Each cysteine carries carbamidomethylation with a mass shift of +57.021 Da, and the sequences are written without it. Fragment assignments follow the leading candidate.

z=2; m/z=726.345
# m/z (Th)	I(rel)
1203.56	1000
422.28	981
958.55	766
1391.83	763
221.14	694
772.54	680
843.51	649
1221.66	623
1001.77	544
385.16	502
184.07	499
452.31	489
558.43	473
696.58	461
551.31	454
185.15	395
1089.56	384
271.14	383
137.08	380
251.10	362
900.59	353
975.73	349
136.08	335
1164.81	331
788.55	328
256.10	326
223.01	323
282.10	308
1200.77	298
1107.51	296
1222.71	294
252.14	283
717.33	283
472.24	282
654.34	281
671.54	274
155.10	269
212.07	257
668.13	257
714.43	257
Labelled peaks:
| m/z | ion |
|---|---|
| 136.08 | immonium Y |
| 185.15 | y1 |
| 221.14 | a2 |
| 282.10 | y2 |
| 422.28 | y7(2+) |
| 452.31 | y4 |
| 551.31 | y5 |
| 714.43 | y6 |
| 717.33 | prec-H2O(2+) |
| 843.51 | y7 |
| 958.55 | y8 |
| 1089.56 | y9 |
| 1203.56 | y10 |
Candidate: TFNMDEYVGLPR(+10) (prob. 99%)
Formula: C58[13C]6H96N12[15N]4O20S | Monoisotopic mass: 1450.6790 Da | Cleavages seen: 9 of 11 | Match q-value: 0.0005 | Neutral mass: 1450.675 Da | Order not fixed by the main ion series: T1-F2, G9-L10

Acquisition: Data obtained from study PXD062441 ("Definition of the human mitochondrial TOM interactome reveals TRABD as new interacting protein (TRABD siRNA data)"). Taxonomy: Homo sapiens. Protein cleavage by trypsin. Instrument: Orbitrap Ascend, HCD. The fragment scans are low resolution (about ±0.5 m/z).